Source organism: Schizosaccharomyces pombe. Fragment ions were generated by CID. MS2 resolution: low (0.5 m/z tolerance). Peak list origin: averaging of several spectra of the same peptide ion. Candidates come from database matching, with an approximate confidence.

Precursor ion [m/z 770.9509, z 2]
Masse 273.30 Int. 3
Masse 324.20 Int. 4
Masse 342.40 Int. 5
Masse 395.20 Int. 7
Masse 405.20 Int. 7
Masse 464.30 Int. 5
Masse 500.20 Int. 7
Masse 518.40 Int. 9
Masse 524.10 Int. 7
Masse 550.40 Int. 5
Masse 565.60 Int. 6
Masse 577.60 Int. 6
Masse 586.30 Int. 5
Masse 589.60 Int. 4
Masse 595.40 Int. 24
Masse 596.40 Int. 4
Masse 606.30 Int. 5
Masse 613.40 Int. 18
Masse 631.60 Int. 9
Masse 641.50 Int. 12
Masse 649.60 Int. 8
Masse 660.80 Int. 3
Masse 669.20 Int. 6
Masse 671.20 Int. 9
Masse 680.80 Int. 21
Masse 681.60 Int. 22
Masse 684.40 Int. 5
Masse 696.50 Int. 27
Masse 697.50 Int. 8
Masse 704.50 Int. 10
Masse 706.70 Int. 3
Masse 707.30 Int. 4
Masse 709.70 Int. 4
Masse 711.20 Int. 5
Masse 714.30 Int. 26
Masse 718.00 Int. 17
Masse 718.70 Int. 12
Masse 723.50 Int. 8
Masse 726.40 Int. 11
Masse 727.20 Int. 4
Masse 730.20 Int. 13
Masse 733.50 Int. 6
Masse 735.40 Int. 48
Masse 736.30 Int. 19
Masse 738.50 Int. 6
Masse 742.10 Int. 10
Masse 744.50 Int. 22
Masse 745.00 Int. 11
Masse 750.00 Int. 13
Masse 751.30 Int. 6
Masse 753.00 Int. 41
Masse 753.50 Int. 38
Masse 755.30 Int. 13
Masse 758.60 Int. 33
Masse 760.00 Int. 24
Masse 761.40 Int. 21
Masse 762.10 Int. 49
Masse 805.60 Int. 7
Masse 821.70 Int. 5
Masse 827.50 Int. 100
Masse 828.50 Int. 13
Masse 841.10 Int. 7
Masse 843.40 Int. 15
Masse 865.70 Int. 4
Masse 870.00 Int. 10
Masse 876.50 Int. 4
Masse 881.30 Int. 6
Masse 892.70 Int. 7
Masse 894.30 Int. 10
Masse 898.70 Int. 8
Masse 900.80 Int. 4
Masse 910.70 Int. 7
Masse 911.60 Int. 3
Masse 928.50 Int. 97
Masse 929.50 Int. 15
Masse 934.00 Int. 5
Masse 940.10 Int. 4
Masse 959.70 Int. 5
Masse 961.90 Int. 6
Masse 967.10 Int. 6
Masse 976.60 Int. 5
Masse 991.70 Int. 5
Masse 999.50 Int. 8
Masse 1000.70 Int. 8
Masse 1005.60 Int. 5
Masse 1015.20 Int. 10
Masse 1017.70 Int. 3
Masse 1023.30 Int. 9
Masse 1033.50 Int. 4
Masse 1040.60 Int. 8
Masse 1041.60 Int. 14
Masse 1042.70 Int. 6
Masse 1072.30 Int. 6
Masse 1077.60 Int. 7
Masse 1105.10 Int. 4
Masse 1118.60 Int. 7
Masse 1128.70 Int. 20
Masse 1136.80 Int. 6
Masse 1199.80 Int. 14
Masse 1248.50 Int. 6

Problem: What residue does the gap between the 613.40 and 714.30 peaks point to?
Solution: Gap: 100.90 | Match: threonine (T) | Residue mass: 101.05

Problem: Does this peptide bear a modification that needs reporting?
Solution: No, none.

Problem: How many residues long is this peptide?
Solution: Length: 14 residues.

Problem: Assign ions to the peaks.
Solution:
| m/z | ion |
|---|---|
| 405.20 | y3 +ETR |
| 518.40 | y4 +L |
| 827.50 | y7 +PVL |
| 928.50 | y8 +T |
| 1041.60 | y9 +L |
| 1128.70 | y10 +S |
| 1199.80 | y11 +A |
| 613.40 | b6 |
| 714.30 | b7 +T |
| 1136.80 | b11 |
| 324.20 | b3-H2O |
| 395.20 | b4-H2O |
| 595.40 | b6-H2O |
| 1005.60 | b10-H2O |
| 1118.60 | b11-H2O |
| 762.10 | p-H2O 2+ |
| 596.40 | b6-H2O 13C |
| 828.50 | y7 13C |
| 929.50 | y8 13C |
| 1042.70 | y9 13C |

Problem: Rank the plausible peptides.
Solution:
  ELVASLTPVLLETR (prob. 99%)